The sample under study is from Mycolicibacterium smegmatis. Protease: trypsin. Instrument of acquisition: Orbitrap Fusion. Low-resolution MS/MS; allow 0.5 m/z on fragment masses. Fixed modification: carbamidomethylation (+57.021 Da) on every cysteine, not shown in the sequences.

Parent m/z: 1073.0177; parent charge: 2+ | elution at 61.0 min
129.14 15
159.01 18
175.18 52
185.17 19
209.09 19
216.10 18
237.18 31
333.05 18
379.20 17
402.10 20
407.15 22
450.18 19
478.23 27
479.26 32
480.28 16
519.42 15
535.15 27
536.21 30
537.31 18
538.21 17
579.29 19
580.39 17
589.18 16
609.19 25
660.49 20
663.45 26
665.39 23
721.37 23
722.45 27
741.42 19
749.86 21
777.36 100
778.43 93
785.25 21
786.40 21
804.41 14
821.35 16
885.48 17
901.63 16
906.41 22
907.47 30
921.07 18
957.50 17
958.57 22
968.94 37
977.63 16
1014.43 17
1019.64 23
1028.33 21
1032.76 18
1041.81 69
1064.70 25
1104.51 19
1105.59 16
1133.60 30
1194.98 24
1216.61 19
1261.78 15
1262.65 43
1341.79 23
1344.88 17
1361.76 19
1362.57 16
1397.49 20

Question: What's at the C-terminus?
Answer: Arginine (R)

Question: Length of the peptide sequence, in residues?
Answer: 19 amino acid residues.

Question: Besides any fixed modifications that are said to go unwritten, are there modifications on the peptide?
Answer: Yes, the following: oxidation on M1.

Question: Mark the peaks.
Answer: 175.18 y_1 +R | 536.21 y_4 +PTY | 777.36 y_7 +PGS | 906.41 y_8 +E | 1019.64 y_9 +L | 333.05 b_3 +M(+15.99)GQ | 535.15 b_5 +SD | 785.25 b_7 +IH | 402.10 b_4-H2O

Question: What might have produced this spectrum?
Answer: M(+15.99)GQSDIHVELLEPGSPTYR
Confidence in the match: secure
Next best: none

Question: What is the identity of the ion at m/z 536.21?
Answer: You are looking at y_4 at m/z 536.21, which corresponds to the last 4 residues (PTYR), charge 1+.

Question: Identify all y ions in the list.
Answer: y1, y4, y7, y8 and y9.

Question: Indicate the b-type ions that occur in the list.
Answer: b3, b5 and b7.